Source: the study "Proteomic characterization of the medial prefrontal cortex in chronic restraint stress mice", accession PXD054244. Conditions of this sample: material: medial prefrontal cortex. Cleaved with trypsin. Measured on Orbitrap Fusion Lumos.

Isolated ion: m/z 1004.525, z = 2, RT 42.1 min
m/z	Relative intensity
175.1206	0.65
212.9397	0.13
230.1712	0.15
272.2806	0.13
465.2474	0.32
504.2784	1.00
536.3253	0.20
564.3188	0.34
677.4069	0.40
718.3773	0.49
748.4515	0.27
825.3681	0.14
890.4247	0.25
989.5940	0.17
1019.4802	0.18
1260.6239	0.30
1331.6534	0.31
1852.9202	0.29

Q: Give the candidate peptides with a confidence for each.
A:
#1 [+304.2071]-C[+57.0215]VIALQEGDVDTLDR - very high, 99%

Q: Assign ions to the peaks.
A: 175.1206 is y(1)+ | 465.2474 is b(1)+ | 504.2784 is y(4)+ | 536.3253 is a(2)+ | 564.3188 is b(2)+ | 677.4069 is b(3)+ | 718.3773 is y(6)+ | 748.4515 is b(4)+ | 890.4247 is y(8)+ | 989.5940 is b(6)+ | 1019.4802 is y(9)+ | 1260.6239 is y(11)+ | 1331.6534 is y(12)+

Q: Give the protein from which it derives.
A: Catenin alpha-2 (Ctnna2, Q61301), residues 524 to 538.

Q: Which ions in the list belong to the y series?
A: y1, y4, y6, y8, y9, y11 and y12.